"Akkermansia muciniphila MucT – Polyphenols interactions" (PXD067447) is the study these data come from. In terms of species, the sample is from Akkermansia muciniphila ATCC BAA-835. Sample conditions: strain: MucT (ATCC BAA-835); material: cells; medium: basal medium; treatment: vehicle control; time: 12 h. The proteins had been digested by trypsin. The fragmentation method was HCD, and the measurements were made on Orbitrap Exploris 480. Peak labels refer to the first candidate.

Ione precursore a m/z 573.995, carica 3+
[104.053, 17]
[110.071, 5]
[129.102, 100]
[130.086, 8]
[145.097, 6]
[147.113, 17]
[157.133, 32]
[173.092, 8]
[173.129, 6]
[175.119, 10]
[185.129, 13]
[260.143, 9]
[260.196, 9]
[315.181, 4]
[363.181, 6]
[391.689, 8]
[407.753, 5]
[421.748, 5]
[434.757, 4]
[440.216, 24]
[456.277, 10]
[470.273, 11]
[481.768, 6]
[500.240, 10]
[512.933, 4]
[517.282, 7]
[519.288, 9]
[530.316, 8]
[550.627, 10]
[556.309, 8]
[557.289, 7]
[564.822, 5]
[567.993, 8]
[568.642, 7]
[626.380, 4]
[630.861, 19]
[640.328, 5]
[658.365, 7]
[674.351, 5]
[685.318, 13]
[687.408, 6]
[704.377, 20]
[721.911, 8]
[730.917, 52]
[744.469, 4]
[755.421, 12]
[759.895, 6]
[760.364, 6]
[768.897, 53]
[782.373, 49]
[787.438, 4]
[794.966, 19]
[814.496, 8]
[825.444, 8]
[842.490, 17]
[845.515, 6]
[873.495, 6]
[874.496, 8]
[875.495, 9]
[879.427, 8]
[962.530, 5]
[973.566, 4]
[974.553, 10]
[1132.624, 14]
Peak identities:
  104.053 Imm-M
  129.102 y(1)-H2O
  130.086 y(1)-NH3
  147.113 y(1)
  260.143 b(2)
  260.196 y(2)
  530.316 y(14) 3+
  567.993 precursor-H2O 3+
  630.861 y(11) 2+
  674.351 b(12) 2+
  687.408 y(12) 2+
  721.911 y(13)-H2O 2+
  730.917 y(13) 2+
  744.469 y(6)
  787.438 b(14) 2+
  794.966 y(14) 2+
  845.515 y(7)
  974.553 y(8)
  1132.624 y(10)
Sequences that fit:
- MKSIKGTETEKNLLK	very strong, 99%
Calculated monoisotopic mass: 1718.9601 Da | Bond coverage: 11 of 14 | Protein match: Rubrerythrin (Amuc_2072, B2UPB0)
Another precursor seems to contribute: ALEKRPFPPGQHGMR [z=3] - y(1) 175.119, b(2) 185.129, y(3) 363.181, y(4) 500.240, y(6) 685.318, y(7) 782.373, b(7) 842.490, y(8) 879.427